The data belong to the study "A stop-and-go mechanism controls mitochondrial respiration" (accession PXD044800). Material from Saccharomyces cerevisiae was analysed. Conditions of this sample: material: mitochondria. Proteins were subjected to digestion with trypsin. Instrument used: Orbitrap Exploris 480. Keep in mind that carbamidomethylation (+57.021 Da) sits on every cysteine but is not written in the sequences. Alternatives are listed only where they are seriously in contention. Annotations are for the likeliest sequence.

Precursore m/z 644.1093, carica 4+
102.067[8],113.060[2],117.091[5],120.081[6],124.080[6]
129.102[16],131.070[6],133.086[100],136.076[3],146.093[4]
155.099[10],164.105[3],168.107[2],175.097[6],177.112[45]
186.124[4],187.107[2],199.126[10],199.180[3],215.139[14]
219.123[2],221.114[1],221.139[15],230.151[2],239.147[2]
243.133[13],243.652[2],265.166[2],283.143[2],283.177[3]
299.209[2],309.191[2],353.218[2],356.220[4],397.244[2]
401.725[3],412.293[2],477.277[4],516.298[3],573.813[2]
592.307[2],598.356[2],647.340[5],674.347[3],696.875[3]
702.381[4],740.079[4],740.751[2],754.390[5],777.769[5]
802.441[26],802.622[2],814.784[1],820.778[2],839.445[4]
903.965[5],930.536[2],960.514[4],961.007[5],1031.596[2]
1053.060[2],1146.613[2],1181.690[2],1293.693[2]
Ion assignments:
477.28 y4
239.15 y4(2+)
592.31 y5
802.44 y7
401.73 y7(2+)
930.54 y8
1031.60 y9
516.30 y9(2+)
1146.61 y10
573.81 y10(2+)
1293.69 y11
647.34 y11(2+)
696.88 y12(2+)
754.39 y13(2+)
839.45 y15(2+)
903.97 y16(2+)
960.51 y17(2+)
1053.06 y19(2+)
702.38 y19(3+)
740.08 y20(3+)
777.77 y21(3+)
820.78 y22(3+)
243.13 b2
356.22 b3
1181.69 b11
129.10 y1-H2O
215.14 a2
299.21 internal LGK
412.29 internal LLGK
120.08 immonium F
Best match: LELLGKLEGIDVFDTKPLDSSRK - 0.99
Formula: C115H193N29O37
Share of listed intensity explained: 36%
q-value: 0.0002
Protein match: Cytochrome c oxidase subunit 4, mitochondrial (COX4, P04037)
Location: 69-91
Species: Saccharomyces cerevisiae
Precursor neutral mass: 2572.408 Da